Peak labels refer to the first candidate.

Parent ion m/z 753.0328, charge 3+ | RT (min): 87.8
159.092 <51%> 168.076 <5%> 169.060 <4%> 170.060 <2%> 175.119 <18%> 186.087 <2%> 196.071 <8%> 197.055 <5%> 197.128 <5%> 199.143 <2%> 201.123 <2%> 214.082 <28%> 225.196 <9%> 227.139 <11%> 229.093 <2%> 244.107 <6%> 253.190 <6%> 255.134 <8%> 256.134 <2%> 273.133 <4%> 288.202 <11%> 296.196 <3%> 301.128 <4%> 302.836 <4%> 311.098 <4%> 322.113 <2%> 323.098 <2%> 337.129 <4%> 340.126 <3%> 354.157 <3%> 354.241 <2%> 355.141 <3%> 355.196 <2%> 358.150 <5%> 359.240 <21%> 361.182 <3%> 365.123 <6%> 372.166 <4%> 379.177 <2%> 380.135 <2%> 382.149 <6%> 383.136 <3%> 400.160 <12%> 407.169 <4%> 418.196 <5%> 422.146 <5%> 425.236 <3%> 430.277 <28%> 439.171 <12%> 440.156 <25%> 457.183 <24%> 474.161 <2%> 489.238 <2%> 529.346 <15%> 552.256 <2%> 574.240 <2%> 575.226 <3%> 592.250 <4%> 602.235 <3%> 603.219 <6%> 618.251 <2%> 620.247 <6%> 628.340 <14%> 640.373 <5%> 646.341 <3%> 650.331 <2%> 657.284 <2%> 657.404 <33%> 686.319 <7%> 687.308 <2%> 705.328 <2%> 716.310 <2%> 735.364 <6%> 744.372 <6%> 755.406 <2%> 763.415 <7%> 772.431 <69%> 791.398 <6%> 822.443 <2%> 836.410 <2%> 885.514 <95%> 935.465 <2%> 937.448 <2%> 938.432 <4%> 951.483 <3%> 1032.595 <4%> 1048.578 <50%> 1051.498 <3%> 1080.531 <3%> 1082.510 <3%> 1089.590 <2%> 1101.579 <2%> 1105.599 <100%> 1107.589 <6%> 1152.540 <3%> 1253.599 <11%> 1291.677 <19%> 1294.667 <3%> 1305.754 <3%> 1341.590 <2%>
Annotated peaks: 175.119 = y1 | 227.139 = a2 | 255.134 = b2 | 361.182 = y3 | 418.196 = b3 | 489.238 = b4 | 628.340 = y6 | 686.319 = b6-H2O | 687.308 = b6-NH3 | 791.398 = y7 | 938.432 = y8 | 1341.590 = y13
Call: (+26)-DLYANTVLSGGTTM(ox)YPGIADR (less likely, 20%); or (+26)-DLYANTVLSGGTTM(ox)YPGLADR (less likely, 20%)
The I/L forms fit the peaks equally well.
Observed mass: 2256.077 Da

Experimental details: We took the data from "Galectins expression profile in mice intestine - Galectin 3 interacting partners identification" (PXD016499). The sample was sourced from Mus musculus. The protease used was trypsin. MS2 fragmentation method: HCD.